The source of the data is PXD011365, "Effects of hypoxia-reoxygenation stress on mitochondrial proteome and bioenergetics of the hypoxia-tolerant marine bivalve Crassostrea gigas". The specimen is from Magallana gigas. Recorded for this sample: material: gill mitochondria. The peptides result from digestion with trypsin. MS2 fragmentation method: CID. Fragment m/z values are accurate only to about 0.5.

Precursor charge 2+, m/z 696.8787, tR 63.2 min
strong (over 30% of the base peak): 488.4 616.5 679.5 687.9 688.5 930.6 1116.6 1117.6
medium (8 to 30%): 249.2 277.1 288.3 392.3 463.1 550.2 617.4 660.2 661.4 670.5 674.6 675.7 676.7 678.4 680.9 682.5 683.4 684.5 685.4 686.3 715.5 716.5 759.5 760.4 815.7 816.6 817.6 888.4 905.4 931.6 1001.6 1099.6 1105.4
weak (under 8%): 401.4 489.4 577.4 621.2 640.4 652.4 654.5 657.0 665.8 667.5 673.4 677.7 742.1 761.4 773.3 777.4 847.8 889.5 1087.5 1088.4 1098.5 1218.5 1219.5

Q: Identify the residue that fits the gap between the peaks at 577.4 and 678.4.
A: The gap amounts to 101.0; the matching residue is threonine (T) at residue mass 101.0.

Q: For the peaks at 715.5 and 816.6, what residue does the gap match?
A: The distance between the peaks is 101.1, which fits the residue mass of threonine (T), 101.0.

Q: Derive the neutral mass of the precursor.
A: The neutral mass is 1391.743 Da, from (m/z − 1.00728) × 2.

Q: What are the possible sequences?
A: YIDANTVQSILR
Posterior probability: 0.99

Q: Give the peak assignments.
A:
a2	249.2
b2	277.1
y2	288.3
b3	392.3
y3	401.4
y4	488.4
y4 isotope	489.4
b5	577.4
y5	616.5
y5 isotope	617.4
b6-NH3	661.4
b6	678.4
prec-H2O++	687.9
y6	715.5
y6 isotope	716.5
b7-NH3	760.4
b7-NH3 isotope	761.4
b7	777.4
y7	816.6
y7 isotope	817.6
b8	905.4
y8	930.6
y8 isotope	931.6
y9	1001.6
b10-H2O	1087.5
b10-H2O isotope	1088.4
y10	1116.6
y10 isotope	1117.6

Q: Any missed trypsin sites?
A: No missed sites.